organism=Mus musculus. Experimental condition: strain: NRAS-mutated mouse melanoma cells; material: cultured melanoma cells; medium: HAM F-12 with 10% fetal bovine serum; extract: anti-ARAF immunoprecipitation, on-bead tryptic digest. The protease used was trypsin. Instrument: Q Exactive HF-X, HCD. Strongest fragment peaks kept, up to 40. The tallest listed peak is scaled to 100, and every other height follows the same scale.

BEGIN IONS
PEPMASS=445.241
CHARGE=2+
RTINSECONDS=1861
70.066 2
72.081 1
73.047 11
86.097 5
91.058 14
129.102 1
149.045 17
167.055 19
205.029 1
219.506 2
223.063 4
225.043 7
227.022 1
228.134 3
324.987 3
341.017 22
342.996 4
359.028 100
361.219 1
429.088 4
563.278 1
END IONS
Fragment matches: 86.097: Imm-L/I, 228.134: b2, 563.278: y5, 72.081: Imm-V, 361.219: y3
Putative peptide: INVSDSVR
Match probability: 90%
Other candidates: none close
PTMs: none; Elemental formula: C36H64N12O14; Calculated monoisotopic mass: 888.4665 Da; Explained intensity: 5%; Bond coverage: 3 of 7; Protein: NEDD4-binding protein 2-like 2 (N4bp2, F8VQG7); Residues: 943-950; Species: Mus musculus; Neutral mass: 888.467 Da